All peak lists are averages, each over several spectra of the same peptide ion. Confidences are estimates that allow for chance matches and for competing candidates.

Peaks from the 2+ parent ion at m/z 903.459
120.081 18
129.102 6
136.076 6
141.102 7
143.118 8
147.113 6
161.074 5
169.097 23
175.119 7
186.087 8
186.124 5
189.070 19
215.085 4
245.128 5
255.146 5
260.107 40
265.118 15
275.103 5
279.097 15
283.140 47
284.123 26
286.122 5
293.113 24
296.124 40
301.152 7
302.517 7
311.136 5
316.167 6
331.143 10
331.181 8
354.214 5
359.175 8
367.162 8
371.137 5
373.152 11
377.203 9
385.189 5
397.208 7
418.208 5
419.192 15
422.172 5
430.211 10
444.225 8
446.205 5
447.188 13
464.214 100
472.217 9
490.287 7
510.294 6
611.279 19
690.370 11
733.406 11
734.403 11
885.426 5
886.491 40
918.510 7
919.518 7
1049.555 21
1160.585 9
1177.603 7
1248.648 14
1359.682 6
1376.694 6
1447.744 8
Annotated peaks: 147.113 (y1), 377.203 (y3), 490.287 (y4), 690.370 (y6), 886.491 (y8), 1049.555 (y9), 1177.603 (y10), 1248.648 (y11), 1376.694 (y12), 1447.744 (y13), 189.070 (b2), 260.107 (b3), 359.175 (b4), 430.211 (b5), 129.102 (y1-H2O), 1160.585 (y10-NH3), 1359.682 (y12-NH3), 161.074 (a2), 331.181 (a4), 397.208 (PVAE internal), 510.294 (PVAEI internal), 136.076 (imm Y)
Matches:
  GMAVAQAQYPVAEITEK - 99%
PTMs: none
Monoisotopic mass: 1804.9029 Da
Intensity explained: 32%
Bonds covered: 12 of 16

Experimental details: Biological source: Escherichia coli. Tandem mass spectra were obtained by HCD.